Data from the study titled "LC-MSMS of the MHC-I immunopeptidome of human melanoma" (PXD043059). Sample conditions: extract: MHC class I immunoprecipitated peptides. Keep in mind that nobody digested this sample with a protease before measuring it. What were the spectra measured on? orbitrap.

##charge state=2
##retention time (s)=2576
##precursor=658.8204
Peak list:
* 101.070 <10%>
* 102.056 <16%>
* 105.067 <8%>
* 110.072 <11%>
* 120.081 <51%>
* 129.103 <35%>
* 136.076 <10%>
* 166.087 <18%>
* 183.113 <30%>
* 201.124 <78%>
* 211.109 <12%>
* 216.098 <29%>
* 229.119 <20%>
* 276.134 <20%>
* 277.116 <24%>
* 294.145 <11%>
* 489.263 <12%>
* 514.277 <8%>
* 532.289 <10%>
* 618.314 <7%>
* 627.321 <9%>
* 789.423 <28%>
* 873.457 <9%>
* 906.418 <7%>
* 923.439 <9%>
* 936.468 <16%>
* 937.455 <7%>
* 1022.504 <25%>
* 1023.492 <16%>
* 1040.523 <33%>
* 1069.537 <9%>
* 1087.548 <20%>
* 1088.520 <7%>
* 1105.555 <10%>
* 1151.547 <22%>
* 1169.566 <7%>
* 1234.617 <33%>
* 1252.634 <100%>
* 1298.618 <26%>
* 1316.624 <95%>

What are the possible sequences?
EVFRKEM(+15.99)SQF
Conf.: 0.99

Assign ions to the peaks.
y1 = 166.09, y2 = 294.15, y8 = 1088.52, b2 = 229.12, b4 = 532.29, b6 = 789.42, b7 = 936.47, b8 = 1023.49, b9 = 1151.55, y2-H2O = 276.13, y2-NH3 = 277.12, y7-H2O = 923.44, y9-H2O = 1169.57, b2-H2O = 211.11, b4-H2O = 514.28, b9-CH4SO = 1087.55, a1 = 102.06, a2 = 201.12, precursor = 1316.62, Imm-Q = 101.07, Imm-F = 120.08

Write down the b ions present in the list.
b2, b4, b6, b7, b8 and b9.

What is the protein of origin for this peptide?
Histone-lysine N-methyltransferase SETD2 (SETD2, Q9BYW2), residues 2472 to 2481.